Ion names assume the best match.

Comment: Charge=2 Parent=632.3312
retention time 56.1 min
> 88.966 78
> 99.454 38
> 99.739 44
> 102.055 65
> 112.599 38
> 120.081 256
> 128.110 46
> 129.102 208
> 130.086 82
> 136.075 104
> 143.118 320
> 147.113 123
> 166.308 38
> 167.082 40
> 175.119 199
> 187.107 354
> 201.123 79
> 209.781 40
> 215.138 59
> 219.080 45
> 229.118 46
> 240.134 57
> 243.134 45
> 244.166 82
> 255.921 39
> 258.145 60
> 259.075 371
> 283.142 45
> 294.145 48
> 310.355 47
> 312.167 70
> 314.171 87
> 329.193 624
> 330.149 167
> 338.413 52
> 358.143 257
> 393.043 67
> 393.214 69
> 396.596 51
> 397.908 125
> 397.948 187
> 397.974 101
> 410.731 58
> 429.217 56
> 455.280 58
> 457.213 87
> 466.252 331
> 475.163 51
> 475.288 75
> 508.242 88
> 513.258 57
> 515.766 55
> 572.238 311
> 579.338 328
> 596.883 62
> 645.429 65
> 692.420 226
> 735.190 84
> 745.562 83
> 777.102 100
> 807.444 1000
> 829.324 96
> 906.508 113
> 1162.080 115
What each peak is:
y(1) +R: 175.119
y(3) +PG: 329.193
y(4) +H: 466.252
y(5) +L: 579.338
y(6) +I: 692.420
y(7) +D: 807.444
y(8) +V: 906.508
b(2) +(pyro)-QM(ox): 259.075
b(3) +V: 358.143
b(4) +V: 457.213
b(5) +D: 572.238
y(3)-NH3: 312.167
b(3)-CH4SO: 294.145
b(4)-CH4SO: 393.214
b(5)-CH4SO: 508.242
a(3): 330.149
a(4): 429.217
int. DI-CO: 201.123
int. DI: 229.118
int. VVD: 314.171
Match: (pyro)-QM(ox)VVDILHPGR
Posterior probability: 99%
Other possibilities: none in contention
Modifications: cyclisation to pyroglutamate on the N-terminus and oxidation on M2; Molecular formula: C55H90N16O16S; Explained intensity: 54%; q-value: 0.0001; Protein: 40S ribosomal protein S24 (G4VLN8); Protein positions: 22-32; Species: Schistosoma mansoni; Measured neutral mass: 1262.648 Da

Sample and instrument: The biological material was derived from Schistosoma mansoni. Sample conditions: material: esophageal fragment of adult worm; time: adult, 45 days after mouse infection. Digestion: trypsin. The spectra were recorded on Q Exactive HF.